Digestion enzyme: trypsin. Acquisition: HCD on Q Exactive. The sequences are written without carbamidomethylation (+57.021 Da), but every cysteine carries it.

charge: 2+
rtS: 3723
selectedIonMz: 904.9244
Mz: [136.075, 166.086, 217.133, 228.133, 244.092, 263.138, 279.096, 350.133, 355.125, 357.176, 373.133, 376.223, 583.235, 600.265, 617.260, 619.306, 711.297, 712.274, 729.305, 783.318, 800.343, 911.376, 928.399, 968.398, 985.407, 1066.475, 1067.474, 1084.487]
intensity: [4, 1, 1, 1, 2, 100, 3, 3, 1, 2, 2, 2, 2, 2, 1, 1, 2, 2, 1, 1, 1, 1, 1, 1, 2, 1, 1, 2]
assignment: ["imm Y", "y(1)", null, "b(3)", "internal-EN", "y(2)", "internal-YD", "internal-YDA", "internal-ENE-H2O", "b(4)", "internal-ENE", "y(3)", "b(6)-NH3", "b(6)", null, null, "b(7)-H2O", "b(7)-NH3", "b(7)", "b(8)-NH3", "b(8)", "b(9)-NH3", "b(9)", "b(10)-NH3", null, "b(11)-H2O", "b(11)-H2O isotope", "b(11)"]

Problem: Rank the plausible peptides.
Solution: GGLENEEAQGVYDALPF - very high, 99%

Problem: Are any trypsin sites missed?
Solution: Missed cleavages: none.

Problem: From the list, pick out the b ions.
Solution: b3, b4, b6, b7, b8, b9 and b11.

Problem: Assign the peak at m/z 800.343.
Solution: m/z 800.343 is identified as b(8), representing the first 8 residues (GGLENEEA), charge 1+.

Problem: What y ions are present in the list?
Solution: y1, y2 and y3.